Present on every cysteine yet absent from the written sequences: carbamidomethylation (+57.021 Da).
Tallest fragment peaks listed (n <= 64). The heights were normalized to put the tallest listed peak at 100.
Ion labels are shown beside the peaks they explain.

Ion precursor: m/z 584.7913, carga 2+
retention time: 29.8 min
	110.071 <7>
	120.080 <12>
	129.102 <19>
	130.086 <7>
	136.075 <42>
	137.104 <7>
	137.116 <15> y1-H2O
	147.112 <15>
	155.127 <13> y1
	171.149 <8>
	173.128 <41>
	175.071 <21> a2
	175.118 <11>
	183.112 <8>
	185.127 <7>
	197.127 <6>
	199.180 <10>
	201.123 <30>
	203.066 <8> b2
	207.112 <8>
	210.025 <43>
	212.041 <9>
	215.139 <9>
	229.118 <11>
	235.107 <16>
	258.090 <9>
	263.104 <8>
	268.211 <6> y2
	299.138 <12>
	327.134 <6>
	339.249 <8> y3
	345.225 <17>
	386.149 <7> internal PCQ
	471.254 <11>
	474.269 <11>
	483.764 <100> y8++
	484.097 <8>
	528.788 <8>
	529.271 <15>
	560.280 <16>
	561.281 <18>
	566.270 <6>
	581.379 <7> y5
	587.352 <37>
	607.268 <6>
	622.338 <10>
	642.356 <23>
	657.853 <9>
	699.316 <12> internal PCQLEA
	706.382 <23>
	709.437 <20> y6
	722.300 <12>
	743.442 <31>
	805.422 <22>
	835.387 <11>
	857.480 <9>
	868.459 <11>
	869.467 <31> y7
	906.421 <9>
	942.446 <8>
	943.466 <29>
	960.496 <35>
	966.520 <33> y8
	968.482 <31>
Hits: {"DSPCQLEALK[Label:13C(6)15N(2)]": "99%"}
Error: -0.4 ppm
Intensity explained: 26%
Backbone bonds with an ion: 7 of 9
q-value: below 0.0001
Protein: Ribonuclease inhibitor (RNH1, P13489)
Protein positions: 196-205
Taxon: Homo sapiens
Order taken from the database: D1-S2, L6-E7

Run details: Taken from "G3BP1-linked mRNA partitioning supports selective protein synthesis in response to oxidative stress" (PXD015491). Source species: Homo sapiens. Sample details: strain: PC-3; material: cells; extract: streptavidin pull-down of APEX-biotinylated proteins; silac mix: light empty-vector APEX control and heavy APEX-G3BP1. Protein cleavage by trypsin. Fragmentation by HCD; spectra measured on Orbitrap Fusion Lumos.